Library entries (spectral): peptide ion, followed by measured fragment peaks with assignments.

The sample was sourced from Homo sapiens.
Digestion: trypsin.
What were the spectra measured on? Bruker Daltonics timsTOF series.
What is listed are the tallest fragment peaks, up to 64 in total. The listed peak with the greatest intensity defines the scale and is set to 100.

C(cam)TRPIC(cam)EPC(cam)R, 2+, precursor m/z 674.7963
1. 318.125 | 6 [y2-NH3]
2. 358.155 | 9
3. 373.168 | 7
4. 383.143 | 8
5. 394.871 | 8
6. 401.158 | 8 [b3-NH3]
7. 402.167 | 10
8. 403.156 | 6
9. 415.175 | 51 [y3-NH3]
10. 418.188 | 29 [b3]
11. 432.201 | 63 [y3]
12. 477.098 | 13
13. 481.161 | 10
14. 502.646 | 8
15. 525.421 | 11
16. 561.245 | 15 [y4]
17. 580.178 | 6
18. 584.428 | 7
19. 586.268 | 8 [y9-NH3(2+)]
20. 588.247 | 11
21. 598.263 | 11
22. 600.326 | 16 [a5]
23. 604.869 | 7
24. 606.230 | 9
25. 611.330 | 9
26. 621.784 | 10
27. 623.600 | 10
28. 624.757 | 14
29. 628.324 | 18 [b5]
30. 629.295 | 47
31. 635.265 | 8
32. 641.800 | 6
33. 645.778 | 12
34. 653.784 | 7
35. 654.281 | 27
36. 654.295 | 6
37. 658.540 | 7
38. 665.790 | 38 [prec-H2O(2+)]
39. 666.286 | 68 [prec-NH3(2+)]
40. 667.300 | 13
41. 672.157 | 8
42. 677.786 | 6
43. 679.207 | 6
44. 680.583 | 5
45. 706.249 | 5
46. 721.273 | 8 [y5]
47. 722.279 | 10
48. 723.272 | 7
49. 772.326 | 6
50. 788.348 | 10 [b6]
51. 871.388 | 5
52. 889.397 | 33 [a7]
53. 889.416 | 6
54. 889.527 | 7
55. 914.371 | 11 [y7-NH3]
56. 917.397 | 59 [b7]
57. 931.408 | 100 [y7]
58. 933.396 | 5
59. 936.394 | 6
60. 1031.483 | 6
61. 1046.500 | 5
62. 1174.475 | 7 [b9]
63. 1177.479 | 7
64. 1233.466 | 7
ID confidence: 99%

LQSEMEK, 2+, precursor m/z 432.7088
1. 243.081 | 6
2. 260.199 | 8
3. 268.657 | 7
4. 276.153 | 11 [y2]
5. 281.152 | 7
6. 283.144 | 9
7. 296.158 | 5
8. 310.098 | 5
9. 311.109 | 5
10. 321.118 | 4
11. 322.181 | 8
12. 328.114 | 6
13. 345.195 | 6
14. 348.120 | 20 [internal SEM]
15. 353.193 | 6
16. 354.152 | 8
17. 354.330 | 4
18. 360.193 | 8
19. 364.204 | 5
20. 367.164 | 10 [y6-H2O(2+)]
21. 368.730 | 6
22. 389.189 | 8
23. 390.134 | 5
24. 392.199 | 5
25. 400.182 | 5
26. 400.762 | 6
27. 401.205 | 11
28. 403.675 | 4
29. 407.193 | 31 [y3]
30. 413.198 | 5
31. 423.704 | 7 [prec-H2O(2+)]
32. 427.276 | 6
33. 440.225 | 5
34. 452.124 | 5
35. 472.307 | 8
36. 474.280 | 5
37. 490.292 | 5
38. 496.195 | 6
39. 501.270 | 7
40. 514.262 | 5
41. 518.054 | 6
42. 522.267 | 5
43. 527.284 | 5
44. 536.235 | 16 [y4]
45. 537.247 | 13
46. 569.248 | 5
47. 572.294 | 4
48. 582.289 | 6
49. 590.230 | 5
50. 605.260 | 9 [y5-H2O]
51. 623.268 | 100 [y5]
52. 625.252 | 6
53. 677.333 | 12
54. 692.338 | 6
55. 693.278 | 4
56. 715.296 | 6
57. 716.286 | 8
58. 718.393 | 8
59. 733.304 | 7
60. 733.320 | 15 [y6-H2O]
61. 734.296 | 40 [y6-NH3]
62. 735.303 | 42
63. 739.421 | 6
64. 751.323 | 58 [y6]
ID confidence: 99%

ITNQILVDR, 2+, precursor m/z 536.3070
1. 285.151 | 7
2. 327.129 | 15
3. 330.682 | 8
4. 331.142 | 8
5. 346.208 | 15
6. 351.166 | 8
7. 388.251 | 15
8. 389.214 | 31 [y3]
9. 402.236 | 10
10. 408.698 | 9
11. 411.721 | 15
12. 412.220 | 24
13. 424.253 | 9
14. 429.282 | 7
15. 454.241 | 10
16. 457.236 | 18 [b4]
17. 462.745 | 8
18. 476.250 | 8
19. 479.771 | 11 [y8(2+)]
20. 494.251 | 12
21. 495.705 | 9
22. 502.296 | 97 [y4]
23. 526.811 | 12
24. 527.298 | 8 [prec-H2O(2+)]
25. 528.806 | 18
26. 554.264 | 8
27. 570.320 | 12 [b5]
28. 584.277 | 11
29. 614.349 | 88
30. 615.379 | 100 [y5]
31. 621.232 | 9
32. 633.353 | 9
33. 633.385 | 8
34. 635.327 | 13
35. 664.304 | 8
36. 672.367 | 8
37. 685.465 | 8
38. 708.297 | 13
39. 726.415 | 25 [y6-NH3]
40. 726.432 | 8
41. 727.405 | 9
42. 729.368 | 13
43. 743.435 | 67 [y6]
44. 747.401 | 16
45. 759.396 | 14
46. 771.373 | 8
47. 788.415 | 10
48. 840.443 | 8 [y7-NH3]
49. 842.455 | 21
50. 843.447 | 9
51. 846.419 | 10
52. 846.468 | 29
53. 848.443 | 8
54. 851.415 | 9
55. 857.483 | 93 [y7]
56. 858.506 | 10
57. 864.500 | 8
58. 941.506 | 8 [y8-NH3]
59. 945.553 | 15
60. 951.481 | 19
61. 958.527 | 70 [y8]
62. 961.542 | 23
63. 968.513 | 8
64. 969.509 | 13
ID confidence: 99%